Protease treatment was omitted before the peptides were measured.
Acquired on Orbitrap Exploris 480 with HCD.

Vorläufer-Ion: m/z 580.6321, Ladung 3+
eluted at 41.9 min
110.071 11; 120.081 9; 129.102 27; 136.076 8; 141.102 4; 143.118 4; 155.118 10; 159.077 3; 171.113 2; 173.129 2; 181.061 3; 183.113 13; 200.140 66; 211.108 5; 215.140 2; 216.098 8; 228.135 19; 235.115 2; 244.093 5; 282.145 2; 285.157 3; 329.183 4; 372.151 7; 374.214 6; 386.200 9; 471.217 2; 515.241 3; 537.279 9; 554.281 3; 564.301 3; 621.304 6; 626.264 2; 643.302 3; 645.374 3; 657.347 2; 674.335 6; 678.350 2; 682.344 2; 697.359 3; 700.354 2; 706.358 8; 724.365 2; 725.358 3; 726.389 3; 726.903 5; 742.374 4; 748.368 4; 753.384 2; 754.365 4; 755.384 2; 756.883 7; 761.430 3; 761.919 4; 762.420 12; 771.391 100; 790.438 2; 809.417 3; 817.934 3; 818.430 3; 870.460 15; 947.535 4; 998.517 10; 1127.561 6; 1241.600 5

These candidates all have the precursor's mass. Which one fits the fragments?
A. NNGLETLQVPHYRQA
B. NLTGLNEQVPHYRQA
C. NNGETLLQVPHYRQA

Candidate B. b and y ion matches: 8 for A, 15 for B and 8 for C.

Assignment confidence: 0.99
Labelled peaks: 110.071 immonium H | 136.076 immonium Y | 143.118 int(GL-CO) | 159.077 int(TG) | 171.113 int(GL) | 200.140 a2 | 211.108 b2-NH3 | 215.140 int(LT) | 216.098 int(NE-CO) | 228.135 b2 | 244.093 int(NE) | 285.157 int(GLN) | 329.183 b3 | 372.151 int(NEQ) | 374.214 y3 | 386.200 b4 | 471.217 int(NEQV) | 537.279 y4 | 554.281 int(PHYR) | 621.304 y10++ | 674.335 y5 | 682.344 int(PHYRQ) | 697.359 y12-H2O++ | 706.358 y12++ | 724.365 b7-H2O | 742.374 b7 | 748.368 y13-NH3++ | 753.384 b13-NH3++ | 754.365 y6-NH3 | 756.883 y13++ | 771.391 y6 | 870.460 y7 | 998.517 y8 | 1127.561 y9 | 1241.600 y10